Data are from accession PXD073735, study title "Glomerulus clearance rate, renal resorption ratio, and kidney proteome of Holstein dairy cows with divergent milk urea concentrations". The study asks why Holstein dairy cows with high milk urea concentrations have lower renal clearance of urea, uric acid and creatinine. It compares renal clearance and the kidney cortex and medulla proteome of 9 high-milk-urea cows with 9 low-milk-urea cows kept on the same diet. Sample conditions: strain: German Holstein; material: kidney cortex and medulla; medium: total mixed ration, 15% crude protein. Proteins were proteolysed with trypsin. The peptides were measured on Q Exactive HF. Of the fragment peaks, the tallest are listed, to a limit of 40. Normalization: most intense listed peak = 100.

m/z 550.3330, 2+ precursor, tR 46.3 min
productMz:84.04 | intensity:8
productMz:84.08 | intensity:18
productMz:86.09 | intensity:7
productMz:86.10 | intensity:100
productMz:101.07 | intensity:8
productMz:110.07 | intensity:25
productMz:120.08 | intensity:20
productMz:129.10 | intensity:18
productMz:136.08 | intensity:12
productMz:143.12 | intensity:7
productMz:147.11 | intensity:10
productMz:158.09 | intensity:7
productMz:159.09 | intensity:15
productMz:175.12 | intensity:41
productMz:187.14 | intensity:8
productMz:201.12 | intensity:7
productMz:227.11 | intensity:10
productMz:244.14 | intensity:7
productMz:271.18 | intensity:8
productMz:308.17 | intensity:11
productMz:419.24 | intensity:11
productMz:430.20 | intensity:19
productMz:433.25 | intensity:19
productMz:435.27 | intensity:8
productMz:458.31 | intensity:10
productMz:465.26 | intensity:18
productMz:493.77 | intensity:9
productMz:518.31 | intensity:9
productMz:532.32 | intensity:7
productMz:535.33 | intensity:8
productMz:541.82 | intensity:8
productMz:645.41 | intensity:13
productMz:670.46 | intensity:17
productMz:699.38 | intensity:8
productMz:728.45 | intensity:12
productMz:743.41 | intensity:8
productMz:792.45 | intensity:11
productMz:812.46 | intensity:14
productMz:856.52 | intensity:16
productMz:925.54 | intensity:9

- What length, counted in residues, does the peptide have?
  Its length is 10 residues.

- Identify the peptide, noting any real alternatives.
  SRADLVGLLR (99%)

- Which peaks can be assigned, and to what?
  86.10	Imm-L/I
158.09	y1-17
175.12	y1
227.11	b2-17
244.14	b2
271.18	y2-17
430.20	b4
458.31	y4
541.82	p-17(2+)
670.46	y6
699.38	b7
812.46	b8
856.52	y8
925.54	b9

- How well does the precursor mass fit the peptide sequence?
  Error +0.5 ppm vs. calculated m/z 550.3327.

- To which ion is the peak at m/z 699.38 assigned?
  Peak m/z 699.38 -> b7: the first 7 residues (SRADLVG), charge 1+.

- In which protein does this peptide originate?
  Phospholysine phosphohistidine inorganic pyrophosphate phosphatase (LHPP, Q0VD18), residues 60 to 69.